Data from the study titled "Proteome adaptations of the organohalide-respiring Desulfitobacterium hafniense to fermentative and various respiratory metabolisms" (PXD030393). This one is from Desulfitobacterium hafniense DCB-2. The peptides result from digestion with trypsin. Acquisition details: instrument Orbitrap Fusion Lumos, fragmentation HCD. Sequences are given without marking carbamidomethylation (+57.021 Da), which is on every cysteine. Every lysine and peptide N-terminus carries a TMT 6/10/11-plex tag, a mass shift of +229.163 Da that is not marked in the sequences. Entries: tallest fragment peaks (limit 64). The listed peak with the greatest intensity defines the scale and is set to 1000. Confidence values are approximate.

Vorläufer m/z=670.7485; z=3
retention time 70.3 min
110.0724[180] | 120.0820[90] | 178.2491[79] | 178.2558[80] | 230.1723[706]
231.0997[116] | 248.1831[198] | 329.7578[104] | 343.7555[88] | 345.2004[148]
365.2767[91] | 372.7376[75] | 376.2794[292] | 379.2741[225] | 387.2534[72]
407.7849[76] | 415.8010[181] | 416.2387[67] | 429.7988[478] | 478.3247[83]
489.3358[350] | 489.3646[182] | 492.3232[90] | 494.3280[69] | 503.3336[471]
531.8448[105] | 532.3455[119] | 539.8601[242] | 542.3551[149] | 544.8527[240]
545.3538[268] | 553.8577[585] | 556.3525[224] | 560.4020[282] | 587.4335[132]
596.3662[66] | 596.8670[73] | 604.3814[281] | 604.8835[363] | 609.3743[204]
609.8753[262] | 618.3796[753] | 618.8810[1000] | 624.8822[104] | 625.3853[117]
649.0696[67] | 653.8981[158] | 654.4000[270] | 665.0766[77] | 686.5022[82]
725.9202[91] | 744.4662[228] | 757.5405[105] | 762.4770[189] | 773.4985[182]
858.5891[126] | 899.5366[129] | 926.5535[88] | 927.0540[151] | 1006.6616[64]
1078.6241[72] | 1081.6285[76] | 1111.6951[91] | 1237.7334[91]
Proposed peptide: DAKPLQHW[Oxidation]ALK, probability 90%
Modifications: oxidation on W8
Elemental formula: C85[13C]12H155N20[15N]3O22
Mass error: +10.2 ppm
Bonds covered: 9 of 10
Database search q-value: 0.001
Protein match: Dihydropteroate synthase DHPS (Dhaf_2792, B8FX97)
Location: 23-33
Neutral mass: 2009.224 Da
Order not fixed by the main ion series: P4-L5
Fragment annotation: 376.2794 is y1 | 489.3646 is y2 | 560.4020 is y3 | 762.4770 is y4 | 899.5366 is y5 | 1237.7334 is y8 | 345.2004 is b1 | 416.2387 is b2 | 773.4985 is b3 | 387.2534 is b3^2 | 492.3232 is b5^2 | 1111.6951 is b6 | 556.3525 is b6^2 | 624.8822 is b7^2 | 725.9202 is b8^2 | 744.4662 is y4-H2O | 665.0766 is precursor-NH3^3 | 110.0724 is imm. H | 230.1723 is whole tag | 625.3853 is b7^2 M+1